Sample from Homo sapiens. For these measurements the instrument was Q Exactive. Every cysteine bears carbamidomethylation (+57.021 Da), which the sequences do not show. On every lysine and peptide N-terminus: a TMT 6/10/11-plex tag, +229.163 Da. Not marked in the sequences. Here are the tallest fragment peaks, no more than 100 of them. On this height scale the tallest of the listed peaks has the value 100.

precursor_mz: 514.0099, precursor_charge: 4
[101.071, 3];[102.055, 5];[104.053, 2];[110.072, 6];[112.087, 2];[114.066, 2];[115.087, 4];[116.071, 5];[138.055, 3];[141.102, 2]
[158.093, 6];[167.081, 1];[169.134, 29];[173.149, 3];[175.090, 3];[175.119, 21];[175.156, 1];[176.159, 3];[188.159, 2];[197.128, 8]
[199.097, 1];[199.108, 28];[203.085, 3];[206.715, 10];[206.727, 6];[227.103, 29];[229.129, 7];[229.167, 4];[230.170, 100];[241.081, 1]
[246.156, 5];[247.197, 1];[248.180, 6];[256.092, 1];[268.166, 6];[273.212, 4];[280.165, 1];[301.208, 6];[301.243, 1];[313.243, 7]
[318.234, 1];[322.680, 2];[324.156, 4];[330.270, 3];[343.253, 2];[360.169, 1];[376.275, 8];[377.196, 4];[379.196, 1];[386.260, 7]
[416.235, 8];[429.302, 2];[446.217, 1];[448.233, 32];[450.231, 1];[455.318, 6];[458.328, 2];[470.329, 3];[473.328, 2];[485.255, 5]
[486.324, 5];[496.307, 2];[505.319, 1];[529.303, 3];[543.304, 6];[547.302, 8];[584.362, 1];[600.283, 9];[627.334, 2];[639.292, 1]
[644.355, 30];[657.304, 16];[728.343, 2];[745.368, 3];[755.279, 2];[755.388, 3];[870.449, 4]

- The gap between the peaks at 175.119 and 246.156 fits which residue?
  The step is 71.037; alanine (A) has residue mass 71.037 and matches it.

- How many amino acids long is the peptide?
  The peptide has 15 residues.

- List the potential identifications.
  * ADS[+79.9663]DGAKPEPVAMAR (prob. 99%)

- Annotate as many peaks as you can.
  102.055 imm. E; 104.053 imm. M; 112.087 imm. R-NH3; 158.093 y1-NH3; 175.119 y1; 229.129 y2-NH3; 230.170 intact tag; 246.156 y2; 268.166 int. PVA; 273.212 a1; 301.208 b1; 322.680 y6++; 324.156 int. PEP; 360.169 y3-NH3; 377.196 y3; 416.235 b2; 448.233 y4; 485.255 b3-H3PO4; 486.324 int. GAK; 543.304 b7-H3PO4++; 547.302 y5; 584.362 int. KPE; 600.283 b4-H3PO4; 627.334 y6-NH3; 644.355 y6; 657.304 b5-H3PO4; 728.343 b6-H3PO4; 755.279 b5; 755.388 y7-H2O; 870.449 y8

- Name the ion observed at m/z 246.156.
  m/z 246.156 is identified as y2, representing the last 2 residues (AR), charge 1+.

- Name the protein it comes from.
  Hepatoma-derived growth factor-related protein 2 (HDGFL2, Q7Z4V5), residues 238 to 252.

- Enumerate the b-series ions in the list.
  b1, b2 and b5.